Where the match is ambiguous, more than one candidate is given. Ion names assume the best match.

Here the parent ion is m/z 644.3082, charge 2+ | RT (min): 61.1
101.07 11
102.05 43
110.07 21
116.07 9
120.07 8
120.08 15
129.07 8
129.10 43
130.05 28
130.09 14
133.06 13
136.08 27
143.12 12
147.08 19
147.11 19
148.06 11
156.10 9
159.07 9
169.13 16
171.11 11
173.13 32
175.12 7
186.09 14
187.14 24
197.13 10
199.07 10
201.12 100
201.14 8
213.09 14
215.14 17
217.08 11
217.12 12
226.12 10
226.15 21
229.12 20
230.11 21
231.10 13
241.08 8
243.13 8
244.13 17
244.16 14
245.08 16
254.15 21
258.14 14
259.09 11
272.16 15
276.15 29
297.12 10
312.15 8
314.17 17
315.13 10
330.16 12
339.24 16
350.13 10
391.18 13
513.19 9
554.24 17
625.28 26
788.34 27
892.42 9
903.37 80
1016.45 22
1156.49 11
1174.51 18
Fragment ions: 147.11: y1 +K, 276.15: y2 +E, 391.18: y3 +D, 554.24: y4 +Y, 625.28: y5 +A, 788.34: y6 +Y, 903.37: y7 +D, 1016.45: y8 +I, 1174.51: y10 +GT, 171.11: b2 +LG, 272.16: b3 +T, 129.10: y1-H2O, 130.09: y1-NH3, 258.14: y2-H2O, 1156.49: y10-H2O, 254.15: b3-H2O, 143.12: a2, 244.16: a3, 312.15: int(TID-H2O), 330.16: int(TID), 350.13: int(DYA), 513.19: int(DYAY), 102.05: E immonium, 136.08: Y immonium
Peptide: LGTIDYAYDEK 99%
PTMs: none
Mass error: -0.9 ppm
Bonds covered: 10 of 10
Source protein: DUF4250 domain-containing protein (GXM18_19315, A0ABX6JGS0)
Residues: 42-52
Precursor neutral mass: 1286.602 Da

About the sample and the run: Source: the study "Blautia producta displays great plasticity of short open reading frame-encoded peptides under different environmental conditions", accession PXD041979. Biological source: Blautia producta ATCC 27340 = DSM 2950. The protease used was trypsin. These are HCD spectra.